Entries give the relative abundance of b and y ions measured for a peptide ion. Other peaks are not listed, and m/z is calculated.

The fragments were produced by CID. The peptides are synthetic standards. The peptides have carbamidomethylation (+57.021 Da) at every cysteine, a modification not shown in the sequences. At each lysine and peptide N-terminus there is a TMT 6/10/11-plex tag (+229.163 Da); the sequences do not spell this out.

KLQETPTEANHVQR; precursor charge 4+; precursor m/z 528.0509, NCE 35
175.12 (80) [y1]
218.45 (20) [y5³⁺]
270.16 (20) [y4²⁺]
285.15 (20) [y7³⁺]
294.22 (60) [b1²⁺]
303.18 (290) [y2]
318.83 (60) [y8³⁺]
351.18 (100) [y9³⁺]
362.70 (260) [y6²⁺]
384.86 (10) [y10³⁺]
402.25 (649) [y3]
414.79 (220) [b3²⁺]
427.22 (30) [y7²⁺]
427.88 (20) [y11³⁺]
470.56 (10) [y12³⁺]
477.74 (20) [y8²⁺]
508.26 (160) [y13³⁺]
529.83 (70) [b5²⁺]
539.30 (370) [y4]
569.99 (639) [b11³⁺]
576.79 (60) [y10²⁺]
578.36 (20) [b6²⁺]
587.43 (50) [b1]
628.88 (480) [b7²⁺]
641.31 (50) [y11²⁺]
653.35 (300) [y5]
693.41 (999) [b8²⁺]
700.51 (10) [b2]
724.38 (150) [y6]
728.92 (619) [b9²⁺]
761.88 (20) [y13²⁺]
785.95 (500) [b10²⁺]
853.43 (60) [y7]
854.48 (50) [b11²⁺]
954.48 (20) [y8]
957.61 (20) [b4]
1051.53 (30) [y9]
1058.66 (40) [b5]

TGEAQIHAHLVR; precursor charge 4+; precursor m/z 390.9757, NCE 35
175.12 (60) [y1]
194.14 (40) [y3²⁺]
199.13 (110) [y5³⁺]
244.81 (30) [y6³⁺]
262.67 (10) [y4²⁺]
274.19 (70) [y2]
282.51 (70) [y7³⁺]
298.19 (70) [y5²⁺]
325.19 (60) [y8³⁺]
331.22 (80) [b1]
348.87 (629) [y9³⁺]
366.72 (470) [y6²⁺]
387.27 (10) [y3]
410.89 (20) [y11³⁺]
423.26 (999) [y7²⁺]
429.91 (30) [b10³⁺]
462.93 (130) [b11³⁺]
483.76 (30) [b7²⁺]
487.29 (450) [y8²⁺]
517.28 (659) [b3]
519.28 (50) [b8²⁺]
522.81 (470) [y9²⁺]
524.33 (110) [y4]
587.33 (100) [y10²⁺]
588.32 (240) [b4]
595.37 (80) [y5]
716.38 (60) [b5]
732.43 (20) [y6]

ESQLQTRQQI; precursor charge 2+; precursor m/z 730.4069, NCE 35
359.21 (444) [b1]
446.24 (222) [b2]
536.80 (833) [b7²⁺]
544.32 (166) [y4]
574.30 (666) [b3]
600.83 (278) [b8²⁺]
645.37 (333) [y5]
664.86 (999) [b9²⁺]
687.39 (611) [b4]
773.43 (333) [y6]
815.45 (943) [b5]
886.51 (389) [y7]
916.49 (333) [b6]
1014.57 (222) [y8]
1072.59 (166) [b7]
1101.60 (888) [y9]

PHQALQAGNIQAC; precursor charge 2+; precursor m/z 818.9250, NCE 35
250.09 (10) [y2]
378.14 (60) [y3]
452.76 (60) [b6²⁺]
464.28 (60) [b2]
488.28 (50) [b7²⁺]
491.23 (20) [y4]
516.79 (40) [b8²⁺]
573.81 (440) [b9²⁺]
592.34 (50) [b3]
630.36 (669) [b10²⁺]
662.29 (30) [y6]
663.38 (100) [b4]
694.39 (999) [b11²⁺]
733.33 (60) [y7]
776.46 (160) [b5]
861.39 (40) [y8]
904.52 (170) [b6]
974.47 (20) [y9]
975.56 (150) [b7]
1032.58 (40) [b8]
1045.51 (10) [y10]
1146.62 (70) [b9]
1259.71 (120) [b10]

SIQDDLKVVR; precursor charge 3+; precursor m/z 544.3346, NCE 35
175.12 (50) [y1]
317.20 (20) [b1]
422.30 (999) [y5²⁺]
430.29 (30) [b2]
479.82 (470) [y6²⁺]
537.33 (10) [y7²⁺]
558.34 (20) [b3]
601.36 (20) [y8²⁺]
629.87 (190) [b7²⁺]
657.90 (20) [y9²⁺]
673.37 (290) [b4]
679.41 (220) [b8²⁺]
728.94 (240) [b9²⁺]
730.51 (20) [y4]
788.40 (330) [b5]

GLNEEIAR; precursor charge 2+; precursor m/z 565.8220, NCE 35
175.12 (150) [y1]
246.16 (30) [y2]
287.19 (80) [b1]
359.24 (410) [y3]
366.19 (10) [y6²⁺]
400.28 (120) [b2]
422.73 (10) [y7²⁺]
488.28 (420) [y4]
514.32 (160) [b3]
617.33 (50) [y5]
643.36 (480) [b4]
731.37 (130) [y6]
772.40 (999) [b5]
844.45 (60) [y7]
885.49 (450) [b6]
956.53 (440) [b7]

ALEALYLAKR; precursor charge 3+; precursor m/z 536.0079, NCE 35
175.12 (80) [y1]
301.21 (70) [b1]
302.21 (30) [y3²⁺]
358.75 (30) [y4²⁺]
414.29 (60) [b2]
440.28 (50) [y5²⁺]
496.83 (40) [y6²⁺]
532.38 (30) [y2]
543.33 (200) [b3]
596.87 (80) [y8²⁺]
603.41 (40) [y3]
614.37 (180) [b4]
653.41 (210) [y9²⁺]
716.50 (589) [y4]
727.46 (999) [b5]
879.56 (40) [y5]
890.52 (110) [b6]
992.65 (10) [y6]
1003.60 (20) [b7]
1074.64 (20) [b8]